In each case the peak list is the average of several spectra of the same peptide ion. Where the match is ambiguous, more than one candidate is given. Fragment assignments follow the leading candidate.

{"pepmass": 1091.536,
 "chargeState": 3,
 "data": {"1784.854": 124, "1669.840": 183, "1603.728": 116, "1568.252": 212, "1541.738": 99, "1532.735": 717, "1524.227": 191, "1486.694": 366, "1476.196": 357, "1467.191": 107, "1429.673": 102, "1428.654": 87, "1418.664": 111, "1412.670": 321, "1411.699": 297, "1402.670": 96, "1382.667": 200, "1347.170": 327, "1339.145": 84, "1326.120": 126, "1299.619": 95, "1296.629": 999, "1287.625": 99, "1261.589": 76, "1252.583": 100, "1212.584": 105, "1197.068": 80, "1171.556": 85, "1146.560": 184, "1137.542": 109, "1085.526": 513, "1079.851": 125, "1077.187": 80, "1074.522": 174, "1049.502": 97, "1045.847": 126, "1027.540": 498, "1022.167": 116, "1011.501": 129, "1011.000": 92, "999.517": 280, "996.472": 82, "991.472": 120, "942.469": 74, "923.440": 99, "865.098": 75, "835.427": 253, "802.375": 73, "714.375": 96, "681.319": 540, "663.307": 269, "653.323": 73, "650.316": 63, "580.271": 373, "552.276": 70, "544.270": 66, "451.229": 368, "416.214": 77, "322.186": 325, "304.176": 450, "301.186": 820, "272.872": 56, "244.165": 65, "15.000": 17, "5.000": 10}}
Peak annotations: 244.165 = y(2) +PK, 301.186 = y(3) +G, 416.214 = y(4) +D, 544.270 = y(5) +Q, 714.375 = y(7) +GL, 999.517 = y(9) +RE, 1171.556 = y(11) +GD, 1299.619 = y(12) +Q, 650.316 = y(12)++, 1428.654 = y(13) +E, 1541.738 = y(14) +L, 1669.840 = y(15) +K, 835.427 = y(15)++, 1784.854 = y(16) +D, 942.469 = y(17)++ +V, 1011.000 = y(18)++ +H, 1212.584 = y(21)++ +FQQ, 1296.629 = y(23)++ +PA, 1347.170 = y(24)++ +T, 1411.699 = y(25)++ +E, 1476.196 = y(26)++ +E, 1532.735 = y(27)++ +L, 1022.167 = y(27)+++, 1568.252 = y(28)++ +A, 1045.847 = y(28)+++, 322.186 = b(3) +HAL, 451.229 = b(4) +E, 580.271 = b(5) +E, 681.319 = b(6) +T, 996.472 = b(9) +PAF, 1252.583 = b(11) +QQ, 1603.728 = b(14) +HVD, 802.375 = b(14)++, 1137.542 = b(20)++, 1486.694 = b(26)++, 1287.625 = y(23)-H2O++, 1402.670 = y(25)-H2O++, 1467.191 = y(26)-H2O++, 1524.227 = y(27)-NH3++, 304.176 = b(3)-H2O, 663.307 = b(6)-H2O, 552.276 = a(5), 653.323 = a(6), 1085.526 = parent-H2O+++, 1011.501 = y(18)++ isotope, 1429.673 = y(13) isotope
Putative peptide: HALEETPAFQQHVDKLEQGDREGLQDGPK
Confidence in the match: 99%
PTMs: none | Bonds covered: 22 of 28 | Protein match: Proline/betaine transporter (proP, P0C0L7) | Residues: 219-247 | Organism: Escherichia coli

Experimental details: Derived from Escherichia coli. Fragmentation mode: HCD.